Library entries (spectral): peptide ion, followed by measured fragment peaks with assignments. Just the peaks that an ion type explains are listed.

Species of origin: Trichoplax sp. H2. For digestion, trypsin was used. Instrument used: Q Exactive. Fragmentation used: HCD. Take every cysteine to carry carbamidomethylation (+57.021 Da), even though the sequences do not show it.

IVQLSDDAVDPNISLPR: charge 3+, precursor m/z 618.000
175.119 12 y1+
185.164 36 a2+
212.103 42 PN internal
213.159 9 b2+
215.103 7 VD internal
255.146 11 y2-NH3+
272.171 14 y2+
318.093 7 SDD internal
325.187 9 PNI internal
341.218 39 b3+
385.258 8 y3+
398.737 36 y7++
472.288 86 y4+
585.371 32 y5+
699.414 26 y6+
771.386 8 b7+
796.465 100 y7+
842.425 7 b8+
911.496 29 y8+
Certainty: 99%

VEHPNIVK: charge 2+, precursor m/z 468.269
70.066 18 immonium P
72.081 100 immonium V
84.045 3 immonium E-H2O
84.081 74 immonium K-NH3
86.097 32 immonium L/I
101.107 4 immonium K
102.055 4 immonium E
110.071 78 immonium H
129.102 85 y1-H2O+
130.086 31 y1-NH3+
147.113 41 y1+
201.123 34 a2+
212.103 11 PN internal
229.118 4 b2+
246.181 11 y2+
249.098 10 EH-H2O internal
267.108 13 EH internal
325.187 17 PNI internal
348.166 3 b3-H2O+
354.212 32 y6++
366.176 19 b3+
409.728 4 y7-H2O++
424.255 5 PNIV internal
462.245 3 HPNI internal
473.306 3 y4+
570.361 38 y5+
577.274 4 b5+
690.352 17 b6+
707.417 4 y6+
Certainty: 99%

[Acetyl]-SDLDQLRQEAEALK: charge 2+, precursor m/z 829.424
129.102 64 y1-H2O+
130.086 46 y1-NH3+
147.113 100 y1+
157.133 8 AL-CO internal
185.129 34 AL internal
260.196 45 y2+
331.233 36 y3+
358.162 13 b3+
460.272 9 y4+
564.267 10 b9++
593.334 43 y10++
599.790 13 b10++
707.389 29 y12++
820.405 12 parent-H2O++
1127.535 11 b9+
1327.635 13 b11+
1398.647 42 b12+
1511.730 47 b13+
Certainty: 99%

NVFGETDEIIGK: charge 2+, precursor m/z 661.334
102.055 2 immonium E
120.081 20 immonium F
129.102 19 y1-H2O+
130.086 10 y1-NH3+
147.113 19 y1+
186.123 100 a2+
204.134 9 y2+
214.118 28 b2+
317.217 6 y3+
361.186 6 b3+
775.417 6 y7+
904.463 2 y8+
961.483 17 y9+
1108.542 16 y10+
Certainty: 99%